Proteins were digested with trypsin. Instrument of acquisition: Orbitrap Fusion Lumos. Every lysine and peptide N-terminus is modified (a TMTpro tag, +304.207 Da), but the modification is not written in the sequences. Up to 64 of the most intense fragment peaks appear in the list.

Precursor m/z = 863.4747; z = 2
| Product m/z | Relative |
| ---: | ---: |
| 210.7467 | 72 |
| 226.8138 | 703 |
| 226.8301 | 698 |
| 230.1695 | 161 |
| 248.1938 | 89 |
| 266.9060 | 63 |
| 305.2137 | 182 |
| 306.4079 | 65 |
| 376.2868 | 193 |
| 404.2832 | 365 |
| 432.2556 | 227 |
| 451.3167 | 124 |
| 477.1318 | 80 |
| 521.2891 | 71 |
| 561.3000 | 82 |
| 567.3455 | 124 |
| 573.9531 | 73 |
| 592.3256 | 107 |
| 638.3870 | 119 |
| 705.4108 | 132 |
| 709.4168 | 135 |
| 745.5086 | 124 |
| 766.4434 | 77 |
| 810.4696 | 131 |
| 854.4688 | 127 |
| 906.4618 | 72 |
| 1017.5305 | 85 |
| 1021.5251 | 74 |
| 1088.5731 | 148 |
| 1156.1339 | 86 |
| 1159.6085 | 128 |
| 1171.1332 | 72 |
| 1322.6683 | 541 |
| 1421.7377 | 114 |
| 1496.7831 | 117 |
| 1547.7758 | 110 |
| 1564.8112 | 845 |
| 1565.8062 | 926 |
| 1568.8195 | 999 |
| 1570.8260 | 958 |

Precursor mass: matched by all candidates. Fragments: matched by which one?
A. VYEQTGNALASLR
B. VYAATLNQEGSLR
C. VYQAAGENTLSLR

Option B, VYAATLNQEGSLR. Totals of matched b and y ions: 4 for A, 11 for B and 5 for C.

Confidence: near certain
Fragment annotation:
- 1322.6683: y12
- 404.2832: b1
- 432.2556: y4
- 376.2868: a1
- 305.2137: whole tag
- 1088.5731: y10
- 709.4168: b4
- 810.4696: b5
- 1159.6085: y11
- 854.4688: precursor-H2O++
- 567.3455: b2
- 638.3870: b3
- 1421.7377: b11-NH3
- 1017.5305: y9
- 561.3000: y5